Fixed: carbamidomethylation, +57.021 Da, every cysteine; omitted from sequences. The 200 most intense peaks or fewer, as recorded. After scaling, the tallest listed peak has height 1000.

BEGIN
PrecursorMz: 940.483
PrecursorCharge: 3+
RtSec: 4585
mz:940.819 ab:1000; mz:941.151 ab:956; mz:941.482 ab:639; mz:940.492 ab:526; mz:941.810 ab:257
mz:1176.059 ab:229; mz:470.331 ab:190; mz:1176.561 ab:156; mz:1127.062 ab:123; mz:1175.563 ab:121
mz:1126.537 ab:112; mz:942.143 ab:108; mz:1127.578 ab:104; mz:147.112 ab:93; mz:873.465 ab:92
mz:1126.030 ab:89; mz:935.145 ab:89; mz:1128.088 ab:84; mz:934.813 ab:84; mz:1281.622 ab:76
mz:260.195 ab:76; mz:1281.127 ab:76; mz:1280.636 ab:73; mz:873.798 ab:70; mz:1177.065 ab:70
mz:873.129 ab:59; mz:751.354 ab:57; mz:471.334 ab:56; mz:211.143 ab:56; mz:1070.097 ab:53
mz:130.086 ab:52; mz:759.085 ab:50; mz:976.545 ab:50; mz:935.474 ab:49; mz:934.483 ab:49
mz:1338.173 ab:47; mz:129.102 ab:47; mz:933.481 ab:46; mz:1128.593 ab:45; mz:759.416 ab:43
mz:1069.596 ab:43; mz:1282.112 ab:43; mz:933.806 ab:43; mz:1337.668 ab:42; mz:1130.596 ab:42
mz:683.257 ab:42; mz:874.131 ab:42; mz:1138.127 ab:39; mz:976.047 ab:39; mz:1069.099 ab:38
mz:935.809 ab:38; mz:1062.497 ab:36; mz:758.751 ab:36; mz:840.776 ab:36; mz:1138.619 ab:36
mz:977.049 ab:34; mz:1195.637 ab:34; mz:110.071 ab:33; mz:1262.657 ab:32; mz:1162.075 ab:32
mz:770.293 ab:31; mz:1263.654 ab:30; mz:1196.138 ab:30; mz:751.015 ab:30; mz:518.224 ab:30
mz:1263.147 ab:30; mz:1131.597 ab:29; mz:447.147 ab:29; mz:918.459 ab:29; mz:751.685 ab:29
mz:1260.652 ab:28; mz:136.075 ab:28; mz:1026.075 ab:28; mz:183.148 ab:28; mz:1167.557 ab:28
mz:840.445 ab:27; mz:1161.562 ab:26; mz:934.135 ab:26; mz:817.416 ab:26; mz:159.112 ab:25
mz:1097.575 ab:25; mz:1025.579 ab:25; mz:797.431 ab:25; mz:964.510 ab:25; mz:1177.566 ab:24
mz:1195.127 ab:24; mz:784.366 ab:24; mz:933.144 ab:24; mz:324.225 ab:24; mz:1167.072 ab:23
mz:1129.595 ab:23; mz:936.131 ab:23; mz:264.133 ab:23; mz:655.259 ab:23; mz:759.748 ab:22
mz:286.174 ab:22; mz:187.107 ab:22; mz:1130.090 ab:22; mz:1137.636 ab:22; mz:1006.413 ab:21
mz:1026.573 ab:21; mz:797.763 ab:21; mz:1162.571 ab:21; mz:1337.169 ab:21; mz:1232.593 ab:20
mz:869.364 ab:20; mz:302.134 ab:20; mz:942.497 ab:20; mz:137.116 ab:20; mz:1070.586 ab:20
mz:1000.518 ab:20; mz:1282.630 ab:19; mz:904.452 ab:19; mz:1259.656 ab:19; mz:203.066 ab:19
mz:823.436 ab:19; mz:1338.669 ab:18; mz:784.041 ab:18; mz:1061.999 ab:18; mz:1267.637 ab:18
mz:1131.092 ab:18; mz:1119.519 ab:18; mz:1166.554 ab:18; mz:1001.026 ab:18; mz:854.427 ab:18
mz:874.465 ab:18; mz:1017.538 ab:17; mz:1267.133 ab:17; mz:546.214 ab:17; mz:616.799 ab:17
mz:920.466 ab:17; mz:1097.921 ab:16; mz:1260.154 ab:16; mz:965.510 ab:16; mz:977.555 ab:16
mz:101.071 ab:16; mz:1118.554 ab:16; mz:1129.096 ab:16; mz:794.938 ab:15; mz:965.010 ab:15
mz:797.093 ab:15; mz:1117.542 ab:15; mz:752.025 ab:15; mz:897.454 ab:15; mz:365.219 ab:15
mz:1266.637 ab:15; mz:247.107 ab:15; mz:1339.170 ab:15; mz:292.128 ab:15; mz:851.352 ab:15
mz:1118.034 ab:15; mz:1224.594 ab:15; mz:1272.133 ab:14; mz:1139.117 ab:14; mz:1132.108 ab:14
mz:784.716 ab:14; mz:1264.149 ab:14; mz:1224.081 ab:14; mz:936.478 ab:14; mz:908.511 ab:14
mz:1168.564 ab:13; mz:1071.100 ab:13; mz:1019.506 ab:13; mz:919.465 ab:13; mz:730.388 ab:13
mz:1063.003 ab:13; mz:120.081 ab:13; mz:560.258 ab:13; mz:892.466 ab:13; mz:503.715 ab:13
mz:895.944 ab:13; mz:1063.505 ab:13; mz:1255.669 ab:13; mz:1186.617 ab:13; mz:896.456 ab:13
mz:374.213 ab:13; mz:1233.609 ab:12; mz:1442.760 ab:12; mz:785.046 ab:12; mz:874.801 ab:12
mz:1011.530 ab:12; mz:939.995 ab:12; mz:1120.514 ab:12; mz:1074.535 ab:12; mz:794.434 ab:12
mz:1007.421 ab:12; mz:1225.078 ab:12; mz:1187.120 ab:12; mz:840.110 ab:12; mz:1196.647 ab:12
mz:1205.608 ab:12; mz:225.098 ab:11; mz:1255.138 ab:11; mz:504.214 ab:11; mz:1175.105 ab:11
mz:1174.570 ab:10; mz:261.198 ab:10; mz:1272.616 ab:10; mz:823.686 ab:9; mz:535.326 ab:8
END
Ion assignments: 1176.059 -> b20(2+) isotope, 470.331 -> y4, 1176.561 -> b20(2+) 2nd isotope, 1175.563 -> b20(2+), 1126.537 -> b19(2+) isotope, 147.112 -> y1, 873.465 -> y22(3+) isotope, 1126.030 -> b19(2+), 935.145 -> p-18(3+) 2nd isotope, 934.813 -> p-18(3+) isotope, 260.195 -> y2, 1280.636 -> b22(2+), 873.798 -> y22(3+) 2nd isotope, 1177.065 -> b20(2+) 3rd isotope, 873.129 -> y22(3+), 471.334 -> y4 isotope, 211.143 -> internal-PL, 1070.097 -> y18(2+) 2nd isotope, 130.086 -> y1-17, 976.545 -> y16(2+) isotope, 935.474 -> p-18(3+) 3rd isotope, 934.483 -> p-18(3+), 1338.173 -> b23(2+) 2nd isotope, 129.102 -> y1-18, 1069.596 -> y18(2+) isotope, 1337.668 -> b23(2+) isotope, 683.257 -> b6, 874.131 -> y22(3+) 3rd isotope, 976.047 -> y16(2+), 1069.099 -> y18(2+), 1062.497 -> b18(2+) isotope, 840.776 -> y21(3+) 2nd isotope, 977.049 -> y16(2+) 2nd isotope, 1195.637 -> y20(2+) isotope, 110.071 -> immonium H, 770.293 -> b7, 1196.138 -> y20(2+) 2nd isotope, 1260.652 -> y21(2+) 2nd isotope, 1026.075 -> y17(2+) isotope, 183.148 -> internal-PL-28, 840.445 -> y21(3+) isotope, 159.112 -> internal-SV-28, 1025.579 -> y17(2+), 1195.127 -> y20(2+), 324.225 -> internal-PLI, 187.107 -> internal-SV, 1137.636 -> y19(2+), 1006.413 -> b9, 1026.573 -> y17(2+) 2nd isotope, 1337.169 -> b23(2+), 1232.593 -> b11, 869.364 -> b8, 302.134 -> b3, 904.452 -> b16(2+), 1259.656 -> y21(2+), 203.066 -> b2, 1338.669 -> b23(2+) 3rd isotope, 1061.999 -> b18(2+), 1119.519 -> b10, 1166.554 -> b20-18(2+), 616.799 -> b11(2+), 1260.154 -> y21(2+) isotope, 977.555 -> y16(2+) 3rd isotope, 101.071 -> immonium Q, 794.938 -> y13(2+) isotope, 851.352 -> b8-18, 1272.133 -> b22-17(2+), 1224.081 -> b21(2+), 1063.003 -> b18(2+) 2nd isotope, 120.081 -> immonium F, 560.258 -> b10(2+), 503.715 -> b9(2+), 1063.505 -> b18(2+) 3rd isotope, 1186.617 -> y20-17(2+), 1120.514 -> b10 isotope, 794.434 -> y13(2+), 1007.421 -> b9 isotope, 1187.120 -> y20-17(2+) isotope, 840.110 -> y21(3+), 1196.647 -> y20(2+) 3rd isotope, 225.098 -> internal-HS, 504.214 -> b9(2+) isotope, 261.198 -> y2 isotope
Sequence: SDVEDHSVHLLFSANRWEQVPLIK
Certainty: 99%
Modified residues: none | Molecular formula: C127H195N35O38 | Bonds covered: 17 of 23 | Order taken from the database: S1-D2, F12-R16, W17-E18

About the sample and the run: In terms of species, the sample is from Homo sapiens. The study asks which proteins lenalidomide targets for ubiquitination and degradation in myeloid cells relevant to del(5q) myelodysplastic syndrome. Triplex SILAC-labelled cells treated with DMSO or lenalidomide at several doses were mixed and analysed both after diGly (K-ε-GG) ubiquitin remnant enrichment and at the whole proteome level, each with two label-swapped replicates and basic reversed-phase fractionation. Protease for the digest: trypsin. MS2 fragmentation method: HCD.